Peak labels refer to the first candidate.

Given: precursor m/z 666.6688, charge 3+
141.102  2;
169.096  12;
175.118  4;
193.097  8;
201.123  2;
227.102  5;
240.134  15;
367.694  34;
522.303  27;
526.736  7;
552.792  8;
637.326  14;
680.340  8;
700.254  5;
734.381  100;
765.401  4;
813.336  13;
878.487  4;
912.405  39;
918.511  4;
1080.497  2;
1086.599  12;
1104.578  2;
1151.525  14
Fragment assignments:
| m/z | ion |
|---|---|
| 141.102 | int. PA-CO |
| 169.096 | int. PA |
| 175.118 | y1 |
| 201.123 | int. SI |
| 240.134 | int. PAA |
| 367.694 | y6(2+) |
| 522.303 | y4 |
| 637.326 | y5 |
| 700.254 | b6 |
| 734.381 | y6 |
| 813.336 | b7 |
| 912.405 | b8 |
| 918.511 | y8 |
| 1080.497 | b10 |
| 1086.599 | y10 |
| 1151.525 | b11 |
Top candidate: MNDMAHLVPAALPDSIFR - secure, 99%
Elemental formula: C88H140N24O25S2
Mass error: -0.9 ppm
Neutral mass: 1996.985 Da

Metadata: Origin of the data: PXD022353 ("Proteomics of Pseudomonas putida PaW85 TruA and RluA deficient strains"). Sampled organism(s): Pseudomonas putida KT2440. Proteins were digested with trypsin. Instrument used: LTQ Orbitrap XL.